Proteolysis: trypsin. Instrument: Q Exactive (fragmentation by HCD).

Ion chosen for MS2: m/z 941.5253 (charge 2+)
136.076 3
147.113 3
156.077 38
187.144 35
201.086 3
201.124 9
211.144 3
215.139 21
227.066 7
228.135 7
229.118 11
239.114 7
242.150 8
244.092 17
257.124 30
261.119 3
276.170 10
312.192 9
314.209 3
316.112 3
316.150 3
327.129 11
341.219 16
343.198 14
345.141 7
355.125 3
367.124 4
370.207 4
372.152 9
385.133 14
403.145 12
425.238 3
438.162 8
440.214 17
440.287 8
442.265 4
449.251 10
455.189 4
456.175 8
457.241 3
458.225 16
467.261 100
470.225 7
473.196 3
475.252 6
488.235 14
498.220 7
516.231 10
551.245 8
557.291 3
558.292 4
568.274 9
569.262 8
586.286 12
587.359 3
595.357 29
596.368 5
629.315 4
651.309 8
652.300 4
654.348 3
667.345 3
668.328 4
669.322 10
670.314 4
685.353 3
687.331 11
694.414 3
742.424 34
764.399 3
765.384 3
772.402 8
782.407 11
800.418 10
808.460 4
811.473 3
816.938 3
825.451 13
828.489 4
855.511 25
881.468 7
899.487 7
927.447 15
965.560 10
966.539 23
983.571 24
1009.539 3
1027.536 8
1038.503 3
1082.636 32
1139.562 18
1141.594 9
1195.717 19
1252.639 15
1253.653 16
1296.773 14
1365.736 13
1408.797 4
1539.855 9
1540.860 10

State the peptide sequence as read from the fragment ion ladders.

The precursor ion (m/z 941.5253, charge 2+) has a neutral mass of 1881.036 Da.

The y-ion series, read from the C-terminus, with a start of 19.018 (water plus a proton):
y1 156.077: +137.059 = H
y2 257.124: +101.047 = T
y3 370.207: +113.083 = L/I
y4 467.261: +97.054 = P
y5 595.357: +128.096 = K
y6 742.424: +147.067 = F
y7 855.511: +113.087 = L/I
y8 983.571: +128.060 = Q
y9 1082.636: +99.065 = V
y10 1195.717: +113.081 = L/I
y11 1296.773: +101.056 = T
y13 1539.855: +243.082 = a gap consistent with D + Q, or E + N, or G + W
Remainder from the last y ion to MH+: 342.19 = a gap consistent with R + W

Reading from the N-terminal end, the b series starts at a proton (1.007):
b2 215.139: +214.132 = a gap consistent with L/I + T
b3 343.198: +128.059 = Q
b4 458.225: +115.027 = D
b5 586.286: +128.061 = Q
b6 687.331: +101.045 = T
b7 800.418: +113.087 = L/I
b8 899.487: +99.069 = V
b9 1027.536: +128.049 = Q

Together the steps give <gap 214.132>QDQTLVQLFKPLTH, with each open stretch written as its mass. Each L may be isoleucine.

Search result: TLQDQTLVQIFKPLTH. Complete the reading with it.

214.132 = TL (calculated 214.132)
Its calculated mass is 1881.036 Da, and the precursor gives 1881.036.

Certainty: almost certain, 99%
Annotated peaks:
156.08 y1
187.14 a2
211.14 int PL
215.14 b2
228.14 int VQ
239.11 y2-18
242.15 int LQ
244.09 int QD
257.12 y2
276.17 int FK
312.19 int PLT
314.21 int TLV
327.13 int DQT-18
341.22 int LVQ
343.20 b3
345.14 int DQT
370.21 y3
372.15 int QDQ
440.21 b4-18
440.29 int KPLT
442.27 int QTLV
449.25 y4-18
458.23 b4
467.26 y4
473.20 int QDQT
558.29 a5
568.27 b5-18
569.26 b5-17
586.29 b5
595.36 y5
669.32 b6-18
687.33 b6
742.42 y6
782.41 b7-18
800.42 b7
825.45 y14-18(2+)
855.51 y7
881.47 b8-18
899.49 b8
965.56 y8-18
966.54 y8-17
983.57 y8
1009.54 b9-18
1027.54 b9
1082.64 y9
1195.72 y10
1296.77 y11
1539.86 y13
1540.86 y13+i